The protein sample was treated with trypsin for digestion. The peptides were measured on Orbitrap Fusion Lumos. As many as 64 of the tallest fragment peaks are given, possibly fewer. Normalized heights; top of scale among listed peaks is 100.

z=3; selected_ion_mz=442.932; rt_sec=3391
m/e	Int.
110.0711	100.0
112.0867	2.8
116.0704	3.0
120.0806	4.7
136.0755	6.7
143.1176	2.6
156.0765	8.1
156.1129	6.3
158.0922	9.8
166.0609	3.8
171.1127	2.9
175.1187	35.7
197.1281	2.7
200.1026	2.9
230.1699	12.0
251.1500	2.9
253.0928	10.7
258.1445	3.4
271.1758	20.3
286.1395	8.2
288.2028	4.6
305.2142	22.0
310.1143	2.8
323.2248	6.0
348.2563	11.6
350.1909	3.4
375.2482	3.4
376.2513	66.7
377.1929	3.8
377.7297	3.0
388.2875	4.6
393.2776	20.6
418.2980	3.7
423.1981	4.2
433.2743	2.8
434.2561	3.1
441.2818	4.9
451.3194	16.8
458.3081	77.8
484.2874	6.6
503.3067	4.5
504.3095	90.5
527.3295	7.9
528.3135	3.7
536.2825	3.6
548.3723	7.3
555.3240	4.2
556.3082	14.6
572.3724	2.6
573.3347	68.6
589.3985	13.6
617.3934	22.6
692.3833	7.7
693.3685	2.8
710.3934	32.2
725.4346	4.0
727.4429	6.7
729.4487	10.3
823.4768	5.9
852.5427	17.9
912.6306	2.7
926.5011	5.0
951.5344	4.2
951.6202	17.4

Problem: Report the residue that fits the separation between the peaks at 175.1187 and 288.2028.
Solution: The peaks are 113.0841 apart, matching leucine or isoleucine (L/I) with residue mass 113.0841.

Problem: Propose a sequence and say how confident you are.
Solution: (tmtpro)-AQIHN(deam)GILR 99%

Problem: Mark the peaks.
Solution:
- 110.0711: imm(H)
- 112.0867: imm(R-NH3)
- 143.1176: int. GI-CO
- 158.0922: y1-NH3
- 171.1127: int. GI
- 175.1187: y1
- 251.1500: int. IH
- 253.0928: int. HN(deam)
- 271.1758: y2-NH3
- 286.1395: int. N(deam)GI
- 288.2028: y2
- 305.2142: intact tag
- 310.1143: int. HN(deam)G
- 348.2563: a1
- 376.2513: b1
- 377.7297: b4^2+
- 423.1981: int. IHN(deam)G
- 441.2818: y4-NH3
- 458.3081: y4
- 504.3095: b2
- 556.3082: y5-NH3
- 573.3347: y5
- 589.3985: a3
- 617.3934: b3
- 693.3685: y6-NH3
- 710.3934: y6
- 823.4768: y7
- 926.5011: b6
- 951.5344: y8

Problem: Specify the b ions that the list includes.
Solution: b1, b2, b3, b4 and b6.